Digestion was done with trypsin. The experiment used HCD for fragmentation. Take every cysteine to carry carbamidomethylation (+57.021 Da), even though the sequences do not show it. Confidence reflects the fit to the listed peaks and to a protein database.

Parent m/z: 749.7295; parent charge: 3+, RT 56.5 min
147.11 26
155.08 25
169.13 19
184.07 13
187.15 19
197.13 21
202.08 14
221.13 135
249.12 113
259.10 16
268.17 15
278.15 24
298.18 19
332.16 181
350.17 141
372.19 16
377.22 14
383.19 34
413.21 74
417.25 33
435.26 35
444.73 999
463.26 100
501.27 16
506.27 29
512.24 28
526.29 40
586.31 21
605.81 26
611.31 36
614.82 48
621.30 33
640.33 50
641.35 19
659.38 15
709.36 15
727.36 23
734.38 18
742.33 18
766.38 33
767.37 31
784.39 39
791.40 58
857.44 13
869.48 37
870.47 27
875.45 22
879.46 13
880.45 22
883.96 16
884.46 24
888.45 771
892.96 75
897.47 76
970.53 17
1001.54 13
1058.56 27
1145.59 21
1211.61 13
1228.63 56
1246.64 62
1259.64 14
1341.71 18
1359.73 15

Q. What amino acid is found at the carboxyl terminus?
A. The residue is lysine (K).

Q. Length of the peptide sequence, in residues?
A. Residue count: 21.

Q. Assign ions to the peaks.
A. y1 = 147.11, y2 = 278.15, y3 = 377.22, y4 = 506.27, y5 = 621.30, y6 = 734.38, y7 = 791.40, y8 = 888.45, y8(2+) = 444.73, y9 = 1001.54, y9(2+) = 501.27, y10 = 1058.56, y11 = 1145.59, y12 = 1259.64, y17(2+) = 892.96, b2 = 249.12, b3 = 350.17, b4 = 463.26, b6 = 659.38, b8 = 875.45, b12 = 1246.64, b13 = 1359.73, y17-H2O(2+) = 883.96, y17-NH3(2+) = 884.46, b3-H2O = 332.16, b8-H2O = 857.44, b9-H2O = 970.53, b12-H2O = 1228.63, b13-H2O = 1341.71, a2 = 221.13, a4 = 435.26, internal PG = 155.08, internal PV-CO = 169.13, internal NS-H2O = 184.07, internal PV = 197.13, internal NS = 202.08, internal NSG = 259.10, internal GIP = 268.17, internal PVT = 298.18, internal INSG = 372.19, internal PGID = 383.19, internal PVTD = 413.21, internal PGIDE = 512.24, internal PVTDI = 526.29, internal PGIDEV = 611.31, internal PVTDIN = 640.33

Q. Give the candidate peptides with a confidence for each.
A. TFTIPVTDINSGIPGIDEVMK [very high, 99%]

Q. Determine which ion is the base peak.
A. The ion at m/z 444.73 is y8(2+), corresponding to the last 8 residues (PGIDEVMK), charge 2+.

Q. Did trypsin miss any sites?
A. There are none.

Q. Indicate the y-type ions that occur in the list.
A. y1, y2, y3, y4, y5, y6, y7, y8, y9, y10, y11, y12 and y17.

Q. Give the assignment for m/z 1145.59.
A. That's y11 at m/z 1145.59, in other words the last 11 residues (SGIPGIDEVMK), charge 1+.